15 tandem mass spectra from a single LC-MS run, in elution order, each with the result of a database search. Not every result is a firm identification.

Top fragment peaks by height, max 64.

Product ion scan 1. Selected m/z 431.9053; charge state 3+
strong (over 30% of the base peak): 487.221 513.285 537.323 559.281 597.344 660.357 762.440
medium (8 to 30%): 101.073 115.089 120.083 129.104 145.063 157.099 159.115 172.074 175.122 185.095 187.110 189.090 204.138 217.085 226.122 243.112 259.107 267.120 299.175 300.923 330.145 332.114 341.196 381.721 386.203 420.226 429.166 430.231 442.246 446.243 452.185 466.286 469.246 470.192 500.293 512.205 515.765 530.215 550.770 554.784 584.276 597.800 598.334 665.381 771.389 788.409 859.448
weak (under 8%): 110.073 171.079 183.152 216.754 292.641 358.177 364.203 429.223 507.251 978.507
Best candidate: KDDQPLPPQQK
Probability correct: 90%
Other candidates: -
Formula: C56H92N16O19 | Precursor mass error: +16.7 ppm | Share of listed intensity explained: 26% | Organism: Brochothrix thermosphacta
Marked peaks:
imm(Q) 101.073
y1-H2O 129.104
b3-H2O 2+ 171.079
b2-H2O 226.122
b5 2+ 292.641
y5 2+ 299.175
b4-NH3 470.192
b4 487.221
y4 500.293
b5 584.276
y5 597.344

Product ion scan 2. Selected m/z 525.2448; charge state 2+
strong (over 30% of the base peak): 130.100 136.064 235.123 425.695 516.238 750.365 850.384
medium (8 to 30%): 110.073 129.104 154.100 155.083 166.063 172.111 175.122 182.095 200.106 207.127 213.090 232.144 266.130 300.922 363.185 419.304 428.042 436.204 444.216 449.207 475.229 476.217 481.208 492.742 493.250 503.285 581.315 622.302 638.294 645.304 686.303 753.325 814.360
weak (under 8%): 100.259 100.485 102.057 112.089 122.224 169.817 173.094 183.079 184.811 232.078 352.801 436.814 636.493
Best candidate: QAPDYNEGR
Probability correct: 99%
Other candidates: -
Formula: C43H64N14O17 | Precursor mass error: +16.8 ppm | Share of listed intensity explained: 30%
Marked peaks:
imm(E) 102.057
imm(R-NH3) 112.089
a2 172.111
y1 175.122
b2-H2O 182.095
b2-NH3 183.079
b2 200.106
y2 232.144
y7 2+ 425.695
y4 475.229
p-H2O 2+ 516.238
y5 638.294
y6 753.325
y7 850.384

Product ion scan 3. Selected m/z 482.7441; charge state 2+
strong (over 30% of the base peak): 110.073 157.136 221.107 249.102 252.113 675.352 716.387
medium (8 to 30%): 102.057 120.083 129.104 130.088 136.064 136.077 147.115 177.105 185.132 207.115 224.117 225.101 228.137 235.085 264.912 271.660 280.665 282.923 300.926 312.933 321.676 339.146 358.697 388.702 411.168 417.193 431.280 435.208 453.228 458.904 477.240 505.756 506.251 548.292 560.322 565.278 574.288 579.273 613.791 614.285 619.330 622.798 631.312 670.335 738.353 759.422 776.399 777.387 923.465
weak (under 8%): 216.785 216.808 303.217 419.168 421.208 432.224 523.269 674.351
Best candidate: [Gln->pyro-Glu]-QHPAIC[Carbamidomethyl]QK
Probability correct: 99%
Other candidates: -
Formula: C41H65N13O12S | Precursor mass error: +14.5 ppm | Share of listed intensity explained: 32% | Organism: Brochothrix thermosphacta
Marked peaks:
imm(H) 110.073
y1-H2O 129.104
y1-NH3 130.088
y1 147.115
a2 221.107
b2 249.102
y6 2+ 358.697
b4 417.193
y3 435.208
y4 548.292
y5 619.330
y6 716.387

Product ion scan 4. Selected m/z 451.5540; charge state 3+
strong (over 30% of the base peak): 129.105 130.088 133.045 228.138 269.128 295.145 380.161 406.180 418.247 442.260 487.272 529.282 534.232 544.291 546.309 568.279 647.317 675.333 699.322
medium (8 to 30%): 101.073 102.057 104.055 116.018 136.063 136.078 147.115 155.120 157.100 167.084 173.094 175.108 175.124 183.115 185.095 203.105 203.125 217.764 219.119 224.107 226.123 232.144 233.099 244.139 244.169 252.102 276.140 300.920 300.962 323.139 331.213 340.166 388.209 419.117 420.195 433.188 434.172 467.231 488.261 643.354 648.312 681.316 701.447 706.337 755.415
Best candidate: KM[Oxidation]EELC[Carbamidomethyl]QSVGR
Probability correct: 99%
Other candidates: -
Formula: C53H93N17O20S2 | Precursor mass error: +13.1 ppm | Share of listed intensity explained: 28%
Marked peaks:
imm(Q) 101.073
imm(E) 102.057
imm(M) 104.055
imm(C(cam)) 133.045
y1 175.124
y2 232.144
b2 276.140
y3 331.213
y4 418.247
y5-NH3 529.282
b4 534.232
y5 546.309
b5 647.317
y6 706.337

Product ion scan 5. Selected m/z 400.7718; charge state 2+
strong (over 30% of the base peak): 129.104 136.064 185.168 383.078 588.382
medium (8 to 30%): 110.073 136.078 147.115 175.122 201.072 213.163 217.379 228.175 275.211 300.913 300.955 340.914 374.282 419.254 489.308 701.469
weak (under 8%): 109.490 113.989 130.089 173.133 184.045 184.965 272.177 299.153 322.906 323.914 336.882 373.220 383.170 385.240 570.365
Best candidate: VIVDVKK
Probability correct: 99%
Other candidates: -
Formula: C37H69N9O10 | Precursor mass error: +15.4 ppm | Share of listed intensity explained: 55% | Organism: Brochothrix thermosphacta
Marked peaks:
y1-H2O 129.104
y1-NH3 130.089
y1 147.115
a2 185.168
b2 213.163
int. VK 228.175
y2 275.211
y3 374.282
y4 489.308
y5-H2O 570.365
y5 588.382
y6 701.469

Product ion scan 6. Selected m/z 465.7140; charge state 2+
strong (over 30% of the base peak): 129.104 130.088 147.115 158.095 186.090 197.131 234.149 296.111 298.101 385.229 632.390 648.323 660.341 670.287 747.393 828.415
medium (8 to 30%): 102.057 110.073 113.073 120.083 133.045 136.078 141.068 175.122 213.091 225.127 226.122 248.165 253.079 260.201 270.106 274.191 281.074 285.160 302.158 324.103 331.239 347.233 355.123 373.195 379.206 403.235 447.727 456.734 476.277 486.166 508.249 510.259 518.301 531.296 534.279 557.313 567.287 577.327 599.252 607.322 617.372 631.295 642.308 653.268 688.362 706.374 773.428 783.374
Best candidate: C[Carbamidomethyl]YVEMTK
Probability correct: 99%
Other candidates: -
Formula: C39H63N9O13S2 | Precursor mass error: +15.9 ppm | Share of listed intensity explained: 26% | Organism: Brochothrix thermosphacta
Marked peaks:
imm(E) 102.057
y1-H2O 129.104
y1-NH3 130.088
a1 133.045
imm(Y) 136.078
y1 147.115
y2 248.165
a2 296.111
b2 324.103
y3 379.206
y4 508.249
y5 607.322
Another precursor seems to contribute: C[Carbamidomethyl]HGMIAIK (2+, m/z 465.25): y2 260.201, b2 298.101, y3 331.239, b3 355.123, b4 486.166, b5 599.252, y6 632.390, b6 670.287, b7 783.374

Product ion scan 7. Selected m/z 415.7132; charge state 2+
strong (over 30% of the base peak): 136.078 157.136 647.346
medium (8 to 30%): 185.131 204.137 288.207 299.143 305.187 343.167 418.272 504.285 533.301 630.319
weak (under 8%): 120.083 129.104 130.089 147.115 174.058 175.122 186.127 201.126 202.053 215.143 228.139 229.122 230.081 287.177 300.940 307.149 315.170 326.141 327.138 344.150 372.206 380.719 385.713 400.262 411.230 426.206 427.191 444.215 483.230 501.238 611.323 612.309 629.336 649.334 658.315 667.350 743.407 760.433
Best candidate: YYVGSNK
Probability correct: 99%
Other candidates: -
Formula: C38H55N9O12 | Precursor mass error: +17.8 ppm | Share of listed intensity explained: 16%
Marked peaks:
y1-H2O 129.104
y1-NH3 130.089
imm(Y) 136.078
y1 147.115
a2 299.143
b2 327.138
b3 426.206
b4 483.230
y5 504.285
y6-H2O 649.334
y6 667.350
Another precursor seems to contribute: ALNDLTGK (2+, m/z 416.24): b2 185.131, y2 204.137, y3 305.187, y4 418.272, y5 533.301, y6 647.346, y7 760.433

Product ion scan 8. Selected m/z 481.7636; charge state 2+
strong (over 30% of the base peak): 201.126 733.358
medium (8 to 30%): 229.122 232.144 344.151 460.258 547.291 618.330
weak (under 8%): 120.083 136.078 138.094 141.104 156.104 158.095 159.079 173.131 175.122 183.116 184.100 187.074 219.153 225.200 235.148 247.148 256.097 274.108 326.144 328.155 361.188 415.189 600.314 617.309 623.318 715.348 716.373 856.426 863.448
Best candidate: VFVNNVDR
Probability correct: 90%
Other candidates: -
Formula: C42H67N13O13 | Precursor mass error: +15.1 ppm | Share of listed intensity explained: 11%
Marked peaks:
imm(F) 120.083
y1-NH3 158.095
y1 175.122
a2 219.153
b2 247.148
b4 460.258
y5 617.309
y6 716.373
y7 863.448
Another precursor seems to contribute: DLDASVEGR (2+, m/z 481.24): b2 229.122, y2 232.144, b3 344.151, y3 361.188, b4 415.189, y5 547.291, y6 618.330, y7 733.358

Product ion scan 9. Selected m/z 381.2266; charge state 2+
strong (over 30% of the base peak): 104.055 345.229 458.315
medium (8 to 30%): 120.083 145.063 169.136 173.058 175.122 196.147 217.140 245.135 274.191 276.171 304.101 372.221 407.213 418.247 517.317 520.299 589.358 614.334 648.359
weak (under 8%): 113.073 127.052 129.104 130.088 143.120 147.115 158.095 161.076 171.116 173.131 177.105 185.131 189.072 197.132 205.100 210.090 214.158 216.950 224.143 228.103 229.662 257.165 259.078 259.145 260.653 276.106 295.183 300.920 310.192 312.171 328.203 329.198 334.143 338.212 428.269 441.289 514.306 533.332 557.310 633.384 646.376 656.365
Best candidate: IMVSVGR
Probability correct: 65%
Other candidates: LGALTMR, 5%
Different peptides fit this precursor.
Marked peaks, taking the likeliest candidate:
imm(M) 104.055
y1-NH3 158.095
y1 175.122
a2 217.140
b2 245.135
p-H2O 2+ 372.221
y4 418.247
y5 517.317
y6 648.359
Another precursor seems to contribute: DGMIAVR (2+, m/z 381.21): b2 173.058, y2 274.191, b3 304.101, y3 345.229, y4 458.315, y5 589.358, y6 646.376

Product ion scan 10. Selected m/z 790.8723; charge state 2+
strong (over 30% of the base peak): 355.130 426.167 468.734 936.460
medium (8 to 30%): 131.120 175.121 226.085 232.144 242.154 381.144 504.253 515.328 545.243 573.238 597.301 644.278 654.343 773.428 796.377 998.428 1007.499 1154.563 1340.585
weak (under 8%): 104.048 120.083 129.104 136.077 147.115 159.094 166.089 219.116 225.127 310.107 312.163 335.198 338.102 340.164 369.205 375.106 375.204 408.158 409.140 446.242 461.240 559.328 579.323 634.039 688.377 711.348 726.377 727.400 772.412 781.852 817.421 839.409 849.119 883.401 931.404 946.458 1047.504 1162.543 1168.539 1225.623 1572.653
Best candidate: LQGNGIDSPEYMEK
Probability correct: 90%
Other candidates: -
Formula: C67H105N17O25S | Precursor mass error: +7.1 ppm | Share of listed intensity explained: 7%
Marked peaks:
y1-H2O 129.104
imm(Y) 136.077
y1 147.115
b2-NH3 225.127
b2 242.154
y7 883.401
y8 998.428
y10 1168.539

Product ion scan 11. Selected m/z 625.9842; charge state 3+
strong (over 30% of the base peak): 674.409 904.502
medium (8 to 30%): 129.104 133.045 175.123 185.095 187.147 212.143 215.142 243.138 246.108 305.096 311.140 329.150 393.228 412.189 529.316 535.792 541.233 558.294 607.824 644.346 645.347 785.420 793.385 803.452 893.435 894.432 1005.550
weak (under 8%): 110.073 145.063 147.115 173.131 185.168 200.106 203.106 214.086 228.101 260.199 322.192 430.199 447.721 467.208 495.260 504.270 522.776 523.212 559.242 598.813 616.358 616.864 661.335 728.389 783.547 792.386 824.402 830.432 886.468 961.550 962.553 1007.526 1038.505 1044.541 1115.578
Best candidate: SGC[Carbamidomethyl]LETIASATGVM[Oxidation]HVAR
Probability correct: 90%
Other candidates: -
Formula: C76H130N24O27S2 | Precursor mass error: +17.5 ppm | Share of listed intensity explained: 14% | Organism: Brochothrix thermosphacta
Marked peaks:
imm(H) 110.073
imm(C(cam)) 133.045
b2 145.063
y1 175.123
b3 305.096
y10 2+ 522.776
y11 2+ 558.294
y7 785.420
y8 886.468
y10 1044.541
y11 1115.578
Another precursor seems to contribute: SGTTTEPAIAFR (2+, m/z 625.83): y2 322.192, y3 393.228, y6 674.409, y7 803.452, y8 904.502, y9 1005.550

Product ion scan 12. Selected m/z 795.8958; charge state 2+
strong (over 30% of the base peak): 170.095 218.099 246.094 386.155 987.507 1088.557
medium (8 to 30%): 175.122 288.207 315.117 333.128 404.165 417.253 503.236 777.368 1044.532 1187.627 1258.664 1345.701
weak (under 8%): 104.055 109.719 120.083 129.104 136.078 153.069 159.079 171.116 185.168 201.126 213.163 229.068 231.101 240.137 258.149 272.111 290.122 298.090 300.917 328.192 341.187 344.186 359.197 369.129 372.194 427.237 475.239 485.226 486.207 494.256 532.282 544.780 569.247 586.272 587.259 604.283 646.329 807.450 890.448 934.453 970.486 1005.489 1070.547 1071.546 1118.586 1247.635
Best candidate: NMSAVTPIMNDELR
Probability correct: 99%
Other candidates: -
Formula: C65H111N19O23S2 | Precursor mass error: +14.4 ppm | Share of listed intensity explained: 82% | Organism: Brochothrix thermosphacta
Marked peaks:
imm(M) 104.055
int. SA 159.079
int. AV 171.116
y1 175.122
int. VT 201.126
a2 218.099
b2-NH3 229.068
int. SAV-H2O 240.137
b2 246.094
int. SAV 258.149
int. MSA-H2O 272.111
y2 288.207
int. MSA 290.122
b3-H2O 315.117
b3 333.128
int. SAVT 359.197
b4-H2O 386.155
b4 404.165
y3 417.253
a5 475.239
b5-H2O 485.226
b5-NH3 486.207
y8 2+ 494.256
b5 503.236
y4 532.282
y9 2+ 544.780
b6-H2O 586.272
b6-NH3 587.259
b6 604.283
y5 646.329
y6 777.368
y7 890.448
y8-NH3 970.486
y8 987.507
y9-H2O 1070.547
y9-H2O isotope 1071.546
y9 1088.557
y10 1187.627
y11 1258.664
y12 1345.701

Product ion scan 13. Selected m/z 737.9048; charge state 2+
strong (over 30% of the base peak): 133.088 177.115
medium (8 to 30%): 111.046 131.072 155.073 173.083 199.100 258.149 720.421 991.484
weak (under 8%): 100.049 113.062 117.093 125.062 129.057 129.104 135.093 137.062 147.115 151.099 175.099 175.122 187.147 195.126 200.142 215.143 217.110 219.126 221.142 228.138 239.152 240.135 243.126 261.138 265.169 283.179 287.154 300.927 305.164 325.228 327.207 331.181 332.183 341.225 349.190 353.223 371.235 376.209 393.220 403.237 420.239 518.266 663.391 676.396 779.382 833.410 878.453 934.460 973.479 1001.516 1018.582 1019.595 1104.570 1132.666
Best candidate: GVTIIGTSLDDIDR
Probability correct: 90%
Other candidates: -
Formula: C62H107N17O24 | Precursor mass error: +18.7 ppm | Share of listed intensity explained: 15%
Marked peaks:
a2 129.104
y1 175.122
b3-H2O 240.135
b3 258.149
b4-H2O 353.223
b4 371.235
y3 403.237
y4 518.266
y7 833.410
y8 934.460
y9-H2O 973.479
y9 991.484
y10 1104.570

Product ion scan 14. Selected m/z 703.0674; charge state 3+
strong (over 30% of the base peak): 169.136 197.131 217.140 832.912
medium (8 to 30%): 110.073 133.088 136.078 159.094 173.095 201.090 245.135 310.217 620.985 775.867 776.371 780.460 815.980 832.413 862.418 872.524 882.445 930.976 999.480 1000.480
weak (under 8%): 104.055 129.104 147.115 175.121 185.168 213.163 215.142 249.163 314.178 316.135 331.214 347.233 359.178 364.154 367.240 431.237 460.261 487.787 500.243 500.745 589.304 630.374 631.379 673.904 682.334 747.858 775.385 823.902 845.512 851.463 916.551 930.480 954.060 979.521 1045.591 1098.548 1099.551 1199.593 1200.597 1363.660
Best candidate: EAYIANVLRPFTTNAVSLK
Probability correct: 90%
Other candidates: -
Formula: C96H155N25O28 | Precursor mass error: +15.7 ppm | Share of listed intensity explained: 17% | Organism: Brochothrix thermosphacta
Marked peaks:
y1-H2O 129.104
imm(Y) 136.078
y1 147.115
a2 173.095
b2 201.090
y4-NH3 2+ 215.142
y3 347.233
b3 364.154
y12 2+ 673.904
y14 2+ 780.460
y15 2+ 815.980
y16 2+ 872.524
y17 2+ 954.060
Another precursor seems to contribute: LMPVLGMYTVHSWEEGVR (3+, m/z 702.03): y1 175.121, b2 245.135, y3 331.214, y4 460.261, y5 589.304, y6 775.385, y7 862.418, y8 999.480, y9 1098.548, y10 1199.593

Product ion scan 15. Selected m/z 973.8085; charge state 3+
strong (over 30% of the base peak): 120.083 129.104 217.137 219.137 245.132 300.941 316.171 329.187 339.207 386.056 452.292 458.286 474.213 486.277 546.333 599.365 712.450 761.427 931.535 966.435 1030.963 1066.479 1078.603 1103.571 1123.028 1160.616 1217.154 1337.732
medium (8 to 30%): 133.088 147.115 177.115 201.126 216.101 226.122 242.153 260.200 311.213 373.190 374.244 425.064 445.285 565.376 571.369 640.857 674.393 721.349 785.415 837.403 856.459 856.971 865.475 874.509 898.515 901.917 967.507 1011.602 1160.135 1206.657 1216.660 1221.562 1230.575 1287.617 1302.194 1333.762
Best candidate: DLGATIHRFDDEAMTEEEAISQLQTV
Probability correct: 90%
Other candidates: -
Formula: C123H195N33O47S | Precursor mass error: +14.8 ppm | Share of listed intensity explained: 24% | Organism: Brochothrix thermosphacta
Marked peaks:
imm(F) 120.083
a2 201.126
y2 219.137
int. LGA 242.153
y3-H2O 329.187
b13 2+ 721.349
b15 2+ 837.403
b16 2+ 901.917
b17 2+ 966.435
b18 2+ 1030.963
b19 2+ 1066.479
b20 2+ 1123.028
b22-H2O 2+ 1221.562
b22 2+ 1230.575

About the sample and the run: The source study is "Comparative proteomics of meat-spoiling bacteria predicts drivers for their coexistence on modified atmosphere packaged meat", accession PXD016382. Sample conditions: material: bacterial cells; medium: meat simulation medium; time: exponential growth phase. Protein digestion was performed with trypsin. MS/MS on Q Exactive HF-X, fragmentation by HCD.